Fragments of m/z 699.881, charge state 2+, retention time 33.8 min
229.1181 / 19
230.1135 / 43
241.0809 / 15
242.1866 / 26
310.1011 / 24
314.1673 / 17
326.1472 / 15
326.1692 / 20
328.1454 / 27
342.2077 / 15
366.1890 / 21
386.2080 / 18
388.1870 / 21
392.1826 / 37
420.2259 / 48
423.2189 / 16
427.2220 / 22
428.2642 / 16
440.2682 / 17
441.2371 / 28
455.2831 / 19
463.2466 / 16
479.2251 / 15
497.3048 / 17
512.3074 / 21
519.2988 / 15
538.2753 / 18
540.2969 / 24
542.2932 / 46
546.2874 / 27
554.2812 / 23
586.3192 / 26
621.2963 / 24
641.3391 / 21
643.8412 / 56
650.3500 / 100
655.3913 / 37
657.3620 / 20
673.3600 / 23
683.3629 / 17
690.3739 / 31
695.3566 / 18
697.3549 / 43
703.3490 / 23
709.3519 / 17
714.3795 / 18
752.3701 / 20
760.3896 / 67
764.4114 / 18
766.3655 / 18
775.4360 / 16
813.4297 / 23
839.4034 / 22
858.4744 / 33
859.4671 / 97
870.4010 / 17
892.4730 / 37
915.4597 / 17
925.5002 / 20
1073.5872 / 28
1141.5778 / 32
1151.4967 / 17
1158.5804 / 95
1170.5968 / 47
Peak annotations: 650.3500 is y12 2+, 859.4671 is y8, 760.3896 is y7, 1073.5872 is y10, 328.1454 is PET internal, 586.3192 is y5, 540.2969 is b5, 813.4297 is b8, 673.3600 is y6, 427.2220 is b4, 641.3391 is y12-H2O 2+, 512.3074 is a5, 326.1692 is b3
ID: VPETLVSSGKPER [high, 99%]
Molecular formula: C60H103N17O21 | Share of listed intensity explained: 28% | Termini: one end was not made by the enzyme

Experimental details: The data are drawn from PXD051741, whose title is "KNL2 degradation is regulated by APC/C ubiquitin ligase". Organism of origin: Arabidopsis thaliana. Sample conditions: extract: IgG bead affinity purification, in-gel tryptic digest. Protease for the digest: trypsin. Instrument | maXis.